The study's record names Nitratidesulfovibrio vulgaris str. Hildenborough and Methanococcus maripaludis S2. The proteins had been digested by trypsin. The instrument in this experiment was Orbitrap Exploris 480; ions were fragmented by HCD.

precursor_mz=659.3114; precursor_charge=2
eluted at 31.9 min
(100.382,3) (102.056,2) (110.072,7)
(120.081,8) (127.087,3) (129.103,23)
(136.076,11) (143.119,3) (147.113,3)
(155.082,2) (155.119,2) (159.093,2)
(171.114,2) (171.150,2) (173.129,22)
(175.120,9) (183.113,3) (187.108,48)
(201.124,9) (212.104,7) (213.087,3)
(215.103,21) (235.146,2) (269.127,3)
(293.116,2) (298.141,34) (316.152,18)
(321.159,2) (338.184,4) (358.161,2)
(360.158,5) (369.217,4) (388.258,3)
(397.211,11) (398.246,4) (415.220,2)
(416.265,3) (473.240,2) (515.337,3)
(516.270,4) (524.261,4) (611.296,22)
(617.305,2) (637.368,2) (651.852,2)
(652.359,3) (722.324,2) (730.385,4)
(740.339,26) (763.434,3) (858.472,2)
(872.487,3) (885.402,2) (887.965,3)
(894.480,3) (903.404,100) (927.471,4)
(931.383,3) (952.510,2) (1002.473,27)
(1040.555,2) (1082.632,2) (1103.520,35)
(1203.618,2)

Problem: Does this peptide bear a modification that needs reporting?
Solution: No, there is none to report.

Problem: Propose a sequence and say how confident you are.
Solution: DVTVYESWYR - 99%

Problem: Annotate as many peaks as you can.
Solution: immonium E (102.06), immonium Y (136.08), immonium W (159.09), internal-VT-CO (173.13), y(1) (175.12), internal-VT-H2O (183.11), a(2) (187.11), internal-VT (201.12), b(2) (215.10), internal-YE (293.12), b(3)-H2O (298.14), b(3) (316.15), y(2)-NH3 (321.16), y(2) (338.18), b(4)-H2O (397.21), b(4) (415.22), y(3) (524.26), y(4) (611.30), y(5)-H2O (722.32), y(5) (740.34), y(6) (903.40), y(7) (1002.47), y(8) (1103.52)

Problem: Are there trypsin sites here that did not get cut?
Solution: There are none.

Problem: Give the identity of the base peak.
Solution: m/z 903.404 is identified as y(6), representing the last 6 residues (YESWYR), charge 1+.

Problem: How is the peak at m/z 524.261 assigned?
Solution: m/z 524.261 corresponds to y(3), i.e. the last 3 residues (WYR), charge 1+.

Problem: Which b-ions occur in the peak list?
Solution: b2, b3 and b4.